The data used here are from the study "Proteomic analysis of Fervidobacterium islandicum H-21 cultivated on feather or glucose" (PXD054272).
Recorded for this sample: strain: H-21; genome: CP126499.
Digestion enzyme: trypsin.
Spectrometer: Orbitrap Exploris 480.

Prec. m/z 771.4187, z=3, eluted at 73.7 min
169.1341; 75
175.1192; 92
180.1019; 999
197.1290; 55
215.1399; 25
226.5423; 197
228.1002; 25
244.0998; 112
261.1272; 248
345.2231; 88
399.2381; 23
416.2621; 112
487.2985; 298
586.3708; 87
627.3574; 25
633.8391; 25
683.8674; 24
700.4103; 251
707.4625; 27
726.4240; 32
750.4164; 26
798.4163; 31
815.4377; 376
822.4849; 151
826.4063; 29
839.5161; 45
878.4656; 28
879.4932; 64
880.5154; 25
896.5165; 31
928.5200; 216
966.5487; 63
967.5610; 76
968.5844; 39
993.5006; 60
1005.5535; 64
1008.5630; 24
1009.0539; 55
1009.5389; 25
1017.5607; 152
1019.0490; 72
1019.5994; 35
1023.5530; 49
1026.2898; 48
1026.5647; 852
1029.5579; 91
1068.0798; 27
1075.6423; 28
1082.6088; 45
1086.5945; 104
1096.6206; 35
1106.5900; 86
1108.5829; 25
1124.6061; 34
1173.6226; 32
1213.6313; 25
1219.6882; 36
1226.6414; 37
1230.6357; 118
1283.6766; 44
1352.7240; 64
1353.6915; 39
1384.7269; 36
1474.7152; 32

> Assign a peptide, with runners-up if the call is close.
{"IM(+15.99)PIRVLGADGSGTLDNVAAGIR": "99%"}

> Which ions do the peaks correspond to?
1026.56 (y21(2+)); 815.44 (y8); 487.30 (y5); 700.41 (y7); 261.13 (b2); 928.52 (y9); 1017.56 (y21-18(2+)); 822.48 (b7-17); 1230.64 (y13); 416.26 (y4); 1086.59 (y11); 175.12 (y1); 1029.56 (y10); 345.22 (y3); 586.37 (y6); 197.13 (b2-64); 839.52 (b7); 1082.61 (b10); 1283.68 (b13); 1226.64 (b12); 1384.73 (b14); 726.42 (b6); 1173.62 (y12); 798.42 (y8-17); 627.36 (b5); 215.14 (int TL); 1213.63 (y13-17); 683.87 (b14-18(2+)); 399.24 (y4-17)